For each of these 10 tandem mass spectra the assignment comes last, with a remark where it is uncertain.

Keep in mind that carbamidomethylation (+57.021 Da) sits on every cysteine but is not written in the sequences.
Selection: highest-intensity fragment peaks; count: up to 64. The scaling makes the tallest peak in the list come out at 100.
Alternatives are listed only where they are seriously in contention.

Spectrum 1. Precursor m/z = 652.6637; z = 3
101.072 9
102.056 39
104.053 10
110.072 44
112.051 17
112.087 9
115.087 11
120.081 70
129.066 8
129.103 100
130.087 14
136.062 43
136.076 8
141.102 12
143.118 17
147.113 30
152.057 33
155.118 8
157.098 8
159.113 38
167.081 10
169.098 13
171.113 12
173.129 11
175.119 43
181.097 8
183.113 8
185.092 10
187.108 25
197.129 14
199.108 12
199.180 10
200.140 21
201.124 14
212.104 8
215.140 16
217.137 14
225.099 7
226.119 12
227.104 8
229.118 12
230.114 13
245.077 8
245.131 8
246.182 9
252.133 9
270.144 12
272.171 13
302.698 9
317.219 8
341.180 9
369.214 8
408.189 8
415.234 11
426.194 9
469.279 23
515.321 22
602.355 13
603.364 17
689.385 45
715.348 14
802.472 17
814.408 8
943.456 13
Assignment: AKSLS[Phospho]DMVELISSPTAVK (55%); else AKS[Phospho]LSDMVELISSPTAVK (40%)
Peaks accounted for, assuming the first: 147.113 = y1 | 246.182 = y2 | 317.219 = y3 | 159.113 = y3(2+) | 515.321 = y5 | 602.355 = y6 | 689.385 = y7 | 802.472 = y8 | 200.140 = b2 | 129.103 = y1-H2O | 130.087 = y1-NH3 | 201.124 = y4-NH3(2+) | 183.113 = b2-NH3 | 270.144 = b3-NH3 | 469.279 = b5-H3PO4 | 715.348 = b7-H3PO4 | 814.408 = b8-H3PO4 | 943.456 = b9-H3PO4 | 369.214 = int(PTAV) | 102.056 = imm(E) | 104.053 = imm(M)

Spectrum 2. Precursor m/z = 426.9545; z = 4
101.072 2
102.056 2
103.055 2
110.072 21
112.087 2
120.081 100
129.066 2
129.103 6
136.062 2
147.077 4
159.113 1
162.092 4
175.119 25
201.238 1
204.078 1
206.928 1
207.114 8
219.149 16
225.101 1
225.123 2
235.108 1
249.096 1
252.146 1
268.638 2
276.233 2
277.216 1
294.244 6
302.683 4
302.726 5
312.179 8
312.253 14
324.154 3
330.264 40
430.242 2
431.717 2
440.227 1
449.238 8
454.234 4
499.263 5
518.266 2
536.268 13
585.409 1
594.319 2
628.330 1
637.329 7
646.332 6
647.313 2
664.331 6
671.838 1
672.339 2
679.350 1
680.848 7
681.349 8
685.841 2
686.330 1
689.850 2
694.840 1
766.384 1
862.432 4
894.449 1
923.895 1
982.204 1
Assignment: VFSSVRS[Phospho]PTQSHHR (65%); else VFSS[Phospho]VRSPTQSHHR (25%); else VFS[Phospho]SVRSPTQSHHR (10%)
Peaks accounted for, assuming the first: 175.119 = y1 | 312.179 = y2 | 449.238 = y3 | 225.123 = y3(2+) | 536.268 = y4 | 268.638 = y4(2+) | 664.331 = y5 | 862.432 = y7 | 431.717 = y7(2+) | 686.330 = y11(2+) | 518.266 = y4-H2O | 647.313 = y5-NH3 | 324.154 = y5-NH3(2+) | 637.329 = y11-H3PO4(2+) | 680.848 = y12-H3PO4(2+) | 219.149 = a2 | 207.114 = int(FS-CO) | 225.101 = int(SH) | 235.108 = int(FS) | 430.242 = int(SSVR) | 101.072 = imm(Q) | 110.072 = imm(H) | 112.087 = imm(R-NH3) | 120.081 = imm(F) | 681.349 = y12-H3PO4(2+) iso1

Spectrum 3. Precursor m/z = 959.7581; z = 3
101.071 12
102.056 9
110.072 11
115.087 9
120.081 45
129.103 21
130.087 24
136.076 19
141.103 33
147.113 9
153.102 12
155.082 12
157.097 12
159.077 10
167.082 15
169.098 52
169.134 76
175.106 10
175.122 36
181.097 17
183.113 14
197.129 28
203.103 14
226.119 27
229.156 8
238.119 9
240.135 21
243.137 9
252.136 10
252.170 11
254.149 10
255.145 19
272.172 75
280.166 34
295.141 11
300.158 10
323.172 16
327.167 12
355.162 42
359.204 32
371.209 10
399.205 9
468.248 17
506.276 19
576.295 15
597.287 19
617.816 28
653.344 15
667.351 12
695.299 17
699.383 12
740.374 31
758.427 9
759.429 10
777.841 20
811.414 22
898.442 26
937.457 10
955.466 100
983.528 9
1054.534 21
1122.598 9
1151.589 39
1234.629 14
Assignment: not identified

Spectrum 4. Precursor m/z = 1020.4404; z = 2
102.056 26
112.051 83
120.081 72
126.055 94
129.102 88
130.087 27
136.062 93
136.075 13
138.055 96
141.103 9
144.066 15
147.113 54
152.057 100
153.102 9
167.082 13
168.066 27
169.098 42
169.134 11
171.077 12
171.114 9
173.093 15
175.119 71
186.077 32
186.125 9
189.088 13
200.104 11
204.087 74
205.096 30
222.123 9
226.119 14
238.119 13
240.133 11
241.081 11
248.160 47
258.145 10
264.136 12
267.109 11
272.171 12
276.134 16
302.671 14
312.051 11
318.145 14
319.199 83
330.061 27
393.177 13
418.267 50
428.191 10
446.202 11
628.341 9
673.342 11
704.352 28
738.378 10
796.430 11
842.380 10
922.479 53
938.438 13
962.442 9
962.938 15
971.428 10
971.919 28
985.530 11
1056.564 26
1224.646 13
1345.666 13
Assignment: STFGASS[Phospho]PAAS[Phospho]QQEIVATK (55%); else STFGAS[Phospho]SPAAS[Phospho]QQEIVATK (40%)
Peaks accounted for, assuming the first: 147.113 = y1 | 248.160 = y2 | 319.199 = y3 | 418.267 = y4 | 189.088 = b2 | 393.177 = b4 | 129.102 = y1-H2O | 130.087 = y1-NH3 | 985.530 = y9-H3PO4 | 1056.564 = y10-H3PO4 | 171.077 = b2-H2O | 318.145 = b3-H2O | 446.202 = b5-H2O | 240.133 = int(PAA) | 276.134 = int(FGA) | 102.056 = imm(E) | 120.081 = imm(F)

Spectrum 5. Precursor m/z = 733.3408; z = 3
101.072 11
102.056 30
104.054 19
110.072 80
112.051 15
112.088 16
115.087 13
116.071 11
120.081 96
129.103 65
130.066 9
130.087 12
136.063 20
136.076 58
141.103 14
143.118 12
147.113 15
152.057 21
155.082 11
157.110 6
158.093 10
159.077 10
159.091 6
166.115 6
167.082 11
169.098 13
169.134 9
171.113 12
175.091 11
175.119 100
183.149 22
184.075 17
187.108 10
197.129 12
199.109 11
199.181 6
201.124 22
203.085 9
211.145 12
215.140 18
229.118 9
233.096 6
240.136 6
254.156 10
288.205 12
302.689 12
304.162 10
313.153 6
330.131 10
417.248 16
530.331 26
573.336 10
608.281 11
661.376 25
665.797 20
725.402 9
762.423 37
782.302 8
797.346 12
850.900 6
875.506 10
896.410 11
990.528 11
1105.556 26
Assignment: DGSVS[Phospho]PTGNVVDDLTMLLER (80%); else DGS[Phospho]VSPTGNVVDDLTMLLER (15%)
Peaks accounted for, assuming the first: 175.119 = y1 | 304.162 = y2 | 417.248 = y3 | 530.331 = y4 | 661.376 = y5 | 762.423 = y6 | 875.506 = y7 | 990.528 = y8 | 1105.556 = y9 | 157.110 = y1-H2O | 158.093 = y1-NH3 | 797.346 = b9-H3PO4 | 896.410 = b10-H3PO4 | 330.131 = int(VDD) | 102.056 = imm(E) | 104.054 = imm(M) | 112.088 = imm(R-NH3)

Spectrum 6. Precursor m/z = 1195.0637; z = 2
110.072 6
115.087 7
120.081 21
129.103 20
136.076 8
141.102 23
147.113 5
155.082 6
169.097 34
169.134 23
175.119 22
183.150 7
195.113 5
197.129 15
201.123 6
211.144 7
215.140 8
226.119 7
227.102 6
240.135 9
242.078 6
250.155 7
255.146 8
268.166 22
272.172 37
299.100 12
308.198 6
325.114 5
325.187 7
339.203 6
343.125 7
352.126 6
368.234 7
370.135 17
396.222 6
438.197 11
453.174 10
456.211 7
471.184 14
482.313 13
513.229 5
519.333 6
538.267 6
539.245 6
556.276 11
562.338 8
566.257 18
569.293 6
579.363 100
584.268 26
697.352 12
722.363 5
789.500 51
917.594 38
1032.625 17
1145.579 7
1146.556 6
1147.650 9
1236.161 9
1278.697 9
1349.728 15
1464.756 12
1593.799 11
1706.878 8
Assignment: no confident match

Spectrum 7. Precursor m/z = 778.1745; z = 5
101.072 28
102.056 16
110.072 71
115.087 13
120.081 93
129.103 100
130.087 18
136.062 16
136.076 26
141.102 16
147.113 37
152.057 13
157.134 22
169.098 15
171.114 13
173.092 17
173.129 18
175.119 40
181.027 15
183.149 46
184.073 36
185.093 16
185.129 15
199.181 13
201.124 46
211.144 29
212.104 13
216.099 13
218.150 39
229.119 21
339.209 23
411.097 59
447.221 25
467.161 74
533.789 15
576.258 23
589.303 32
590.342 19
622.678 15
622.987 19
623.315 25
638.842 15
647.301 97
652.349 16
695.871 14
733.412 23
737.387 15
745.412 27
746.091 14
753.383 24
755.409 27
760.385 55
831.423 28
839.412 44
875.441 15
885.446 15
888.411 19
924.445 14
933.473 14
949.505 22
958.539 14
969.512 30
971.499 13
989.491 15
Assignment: none found

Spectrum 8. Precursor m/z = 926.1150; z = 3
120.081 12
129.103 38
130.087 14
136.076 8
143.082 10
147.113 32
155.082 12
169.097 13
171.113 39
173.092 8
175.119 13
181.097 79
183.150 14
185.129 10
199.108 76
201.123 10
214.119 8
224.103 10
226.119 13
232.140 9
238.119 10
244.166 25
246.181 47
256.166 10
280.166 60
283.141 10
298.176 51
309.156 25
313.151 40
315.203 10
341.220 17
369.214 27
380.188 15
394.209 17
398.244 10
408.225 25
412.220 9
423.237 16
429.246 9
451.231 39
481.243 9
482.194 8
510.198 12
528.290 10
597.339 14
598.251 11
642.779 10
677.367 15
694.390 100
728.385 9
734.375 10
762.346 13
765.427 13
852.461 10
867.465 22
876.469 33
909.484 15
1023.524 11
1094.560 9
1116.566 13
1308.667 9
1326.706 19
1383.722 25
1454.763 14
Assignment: unknown

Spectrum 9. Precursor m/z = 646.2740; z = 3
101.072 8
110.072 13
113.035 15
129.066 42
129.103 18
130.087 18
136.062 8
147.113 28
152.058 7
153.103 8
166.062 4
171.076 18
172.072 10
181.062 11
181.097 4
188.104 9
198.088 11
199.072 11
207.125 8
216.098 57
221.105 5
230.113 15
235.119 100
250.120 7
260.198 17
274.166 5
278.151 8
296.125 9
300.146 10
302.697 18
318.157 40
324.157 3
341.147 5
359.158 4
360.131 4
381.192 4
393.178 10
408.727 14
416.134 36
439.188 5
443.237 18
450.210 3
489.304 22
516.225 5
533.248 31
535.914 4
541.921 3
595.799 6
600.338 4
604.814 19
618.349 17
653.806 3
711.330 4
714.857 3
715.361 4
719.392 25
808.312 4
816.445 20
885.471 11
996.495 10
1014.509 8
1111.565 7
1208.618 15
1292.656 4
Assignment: TNPHT[Phospho]PPES[Phospho]PTETQIK (99%)
Peaks accounted for: 147.113 = y1 | 260.198 = y2 | 489.304 = y4 | 618.349 = y5 | 719.392 = y6 | 816.445 = y7 | 408.727 = y7(2+) | 653.806 = y11(2+) | 216.098 = b2 | 450.210 = b4 | 129.103 = y1-H2O | 130.087 = y1-NH3 | 600.338 = y5-H2O | 885.471 = y8-H3PO4 | 443.237 = y8-H3PO4(2+) | 1014.509 = y9-H3PO4 | 1111.565 = y10-H3PO4 | 1208.618 = y11-H3PO4 | 604.814 = y11-H3PO4(2+) | 198.088 = b2-H2O | 199.072 = b2-NH3 | 296.125 = b3-NH3 | 533.248 = b5-H3PO4 | 808.312 = b7-NH3 | 188.104 = a2 | 207.125 = int(PH-CO) | 230.113 = int(TQ) | 235.119 = int(PH) | 324.157 = int(PPE) | 341.147 = int(ETQ-H2O) | 359.158 = int(ETQ) | 416.134 = int(PHT[Phospho]) | 101.072 = imm(Q) | 110.072 = imm(H)

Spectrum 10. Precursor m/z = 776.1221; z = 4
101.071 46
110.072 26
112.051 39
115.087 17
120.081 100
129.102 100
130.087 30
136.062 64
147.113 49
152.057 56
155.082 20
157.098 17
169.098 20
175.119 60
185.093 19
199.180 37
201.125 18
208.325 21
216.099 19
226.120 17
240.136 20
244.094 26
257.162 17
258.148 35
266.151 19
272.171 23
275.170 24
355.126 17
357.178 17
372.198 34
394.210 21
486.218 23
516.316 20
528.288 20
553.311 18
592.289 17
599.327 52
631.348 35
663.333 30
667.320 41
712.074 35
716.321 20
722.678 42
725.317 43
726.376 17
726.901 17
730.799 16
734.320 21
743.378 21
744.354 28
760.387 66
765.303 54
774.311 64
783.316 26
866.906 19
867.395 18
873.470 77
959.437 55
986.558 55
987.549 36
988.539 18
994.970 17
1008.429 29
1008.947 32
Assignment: unassigned

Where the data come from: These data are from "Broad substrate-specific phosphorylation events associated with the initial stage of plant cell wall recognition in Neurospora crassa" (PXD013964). Derived from Neurospora crassa. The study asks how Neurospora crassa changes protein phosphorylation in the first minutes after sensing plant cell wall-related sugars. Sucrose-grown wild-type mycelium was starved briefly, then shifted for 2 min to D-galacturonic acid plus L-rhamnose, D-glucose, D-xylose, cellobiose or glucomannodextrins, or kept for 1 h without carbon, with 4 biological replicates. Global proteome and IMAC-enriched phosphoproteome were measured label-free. The experiment used Q Exactive as its mass spectrometer.